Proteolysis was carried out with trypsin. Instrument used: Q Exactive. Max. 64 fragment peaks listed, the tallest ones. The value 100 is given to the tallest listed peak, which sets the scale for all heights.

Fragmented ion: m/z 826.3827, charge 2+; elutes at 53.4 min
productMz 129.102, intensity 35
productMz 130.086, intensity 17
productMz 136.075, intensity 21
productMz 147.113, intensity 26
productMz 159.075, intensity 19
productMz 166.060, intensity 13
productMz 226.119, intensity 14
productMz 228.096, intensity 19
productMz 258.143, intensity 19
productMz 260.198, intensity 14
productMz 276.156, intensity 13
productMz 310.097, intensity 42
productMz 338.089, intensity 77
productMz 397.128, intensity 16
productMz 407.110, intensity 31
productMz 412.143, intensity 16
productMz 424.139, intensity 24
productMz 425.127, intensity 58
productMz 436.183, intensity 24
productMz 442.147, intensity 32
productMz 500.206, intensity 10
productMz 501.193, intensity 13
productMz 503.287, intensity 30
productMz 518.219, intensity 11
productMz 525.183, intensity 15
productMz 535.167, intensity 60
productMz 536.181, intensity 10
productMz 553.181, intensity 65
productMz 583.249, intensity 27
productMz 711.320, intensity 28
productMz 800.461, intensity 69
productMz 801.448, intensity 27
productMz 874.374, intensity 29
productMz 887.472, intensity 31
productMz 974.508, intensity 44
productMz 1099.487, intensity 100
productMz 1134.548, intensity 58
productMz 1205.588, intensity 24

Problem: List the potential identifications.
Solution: GTSSNAC[Carbamidomethyl]SSPSINELK
Confidence in the match: very strong, 99%

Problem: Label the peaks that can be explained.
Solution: y1-H2O 129.102, y1-NH3 130.086, y1 147.113, b2 159.075, b3-H2O 228.096, y2 260.198, b6-H2O 500.206, b6-NH3 501.193, y4 503.287, b6 518.219, y7 800.461, y8 887.472, y9 974.508, y10 1134.548, y11 1205.588

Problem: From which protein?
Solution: ADP-ribosyl cyclase/cyclic ADP-ribose hydrolase 1 (Cd38, Q64244), residues 251 to 266.

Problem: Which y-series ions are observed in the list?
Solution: y1, y2, y4, y7, y8, y9, y10 and y11.

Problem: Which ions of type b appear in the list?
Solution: b2 and b6.

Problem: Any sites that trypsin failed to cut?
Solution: None.